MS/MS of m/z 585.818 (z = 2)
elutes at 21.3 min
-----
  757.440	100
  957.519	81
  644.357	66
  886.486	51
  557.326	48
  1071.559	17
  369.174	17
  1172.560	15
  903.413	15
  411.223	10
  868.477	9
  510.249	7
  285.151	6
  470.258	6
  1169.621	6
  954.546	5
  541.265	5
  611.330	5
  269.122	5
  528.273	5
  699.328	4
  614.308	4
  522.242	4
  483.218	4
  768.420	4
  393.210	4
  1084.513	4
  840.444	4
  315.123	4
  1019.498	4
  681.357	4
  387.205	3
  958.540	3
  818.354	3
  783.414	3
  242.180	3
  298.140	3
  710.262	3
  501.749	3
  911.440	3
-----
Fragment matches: 557.33 [y5] | 644.36 [y6] | 757.44 [y7] | 886.49 [y8] | 957.52 [y9] | 1071.56 [y10] | 285.15 [b3] | 614.31 [b6] | 911.44 [b9] | 868.48 [y8-H2O] | 470.26 [y9-H2O²⁺] | 510.25 [b5-NH3] | 298.14 [internal-PAE] | 411.22 [internal-PAEL]
Candidates, best first:
#1 VNAELSPAELK [99%]
Elemental formula: C51H87N13O18; Monoisotopic mass: 1169.6292 Da; Cleavages seen: 7 of 10; From protein: Kinesin-like protein (PDIGIT_LOCUS3882, A0A9W4U9I1); Taxon: Periconia digitata; Measured neutral mass: 1169.621 Da; Residues whose order the peaks leave open: P7-E9, L10-K11

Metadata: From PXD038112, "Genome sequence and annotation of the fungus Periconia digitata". The sample was prepared from Periconia digitata. Proteomic data were generated to support genome annotation of the fungus Periconia digitata, grown in several liquid media. Mycelium proteins were extracted sequentially with different buffers and analysed by LC-MS/MS. Conditions of this sample: strain: Y3 (CNCM I-4278); material: mycelium. Enzyme used for proteolysis: trypsin. The instrument in this experiment was timsTOF Pro.